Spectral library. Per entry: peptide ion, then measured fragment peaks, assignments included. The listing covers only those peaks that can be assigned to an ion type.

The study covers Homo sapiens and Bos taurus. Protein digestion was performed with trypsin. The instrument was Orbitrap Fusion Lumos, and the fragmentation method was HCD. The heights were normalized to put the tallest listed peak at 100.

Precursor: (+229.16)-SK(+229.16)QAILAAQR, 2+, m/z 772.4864
175.118 42 y1
230.170 100 cleaved tag
286.150 18 y2-NH3
374.215 11 y3
445.252 15 y4
493.823 61 b5^2
550.365 62 b6^2
558.336 20 y5
585.883 48 b7^2
621.402 14 b8^2
674.458 14 b2
742.455 13 y7
763.975 21 precursor-NH3^2
764.477 34 precursor-NH3^2 iso1
774.525 12 a3
802.518 36 b3
845.560 12 a4
870.515 15 y8
873.555 66 b4
958.645 18 a5
986.638 50 b5
1099.720 39 b6
1170.759 30 b7
1241.797 17 b8
Estimated probability: 0.99

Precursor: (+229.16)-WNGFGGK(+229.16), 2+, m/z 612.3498
230.170 100 cleaved tag
376.275 30 y1
388.254 8 a1
416.249 11 b1
433.297 8 y2
490.318 14 y3
530.292 9 b2
587.313 6 b3
603.836 5 precursor-NH3^2
604.337 6 precursor-NH3^2 iso1
637.386 5 y4
694.408 14 y5
706.387 8 a4
734.381 4 b4
808.451 17 y6
Estimated probability: 0.99

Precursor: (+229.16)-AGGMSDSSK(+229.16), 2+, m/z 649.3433
230.170 100 cleaved tag
273.212 10 a1
301.207 9 b1
330.234 8 a2
358.229 23 b2
376.276 47 y1
415.249 6 b3
463.308 12 y2
518.295 8 a4
546.289 4 b4
550.340 21 y3
665.367 5 y4
748.350 16 b6
752.398 6 y5
835.387 6 b7
997.485 9 y8
Estimated probability: 0.99

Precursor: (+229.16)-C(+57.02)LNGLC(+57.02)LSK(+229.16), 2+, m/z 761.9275
230.170 100 cleaved tag
246.127 4 int LC(+57.02)-CO
274.121 3 int LC(+57.02)
285.155 5 int LNG
362.206 32 a1
376.275 28 y1
390.200 59 b1
463.307 33 y2
475.289 11 a2
503.284 17 b2
576.391 17 y3
589.332 9 a3
617.327 31 b3
674.348 30 b4
736.421 28 y4
752.924 3 precursor-H2O^2
753.414 9 precursor-NH3^2
753.915 17 precursor-NH3^2 iso1
759.438 20 a5
787.432 25 b5
849.505 8 y5
906.526 22 y6
919.467 13 a6
930.434 4 b6-NH3
947.463 24 b6
1020.568 20 y7
1032.550 6 a7
1060.546 12 b7
1061.548 12 b7 iso1
1130.557 4 b8-NH3
1133.652 14 y8
1134.655 16 y8 iso1
1147.577 7 b8
Estimated probability: 0.99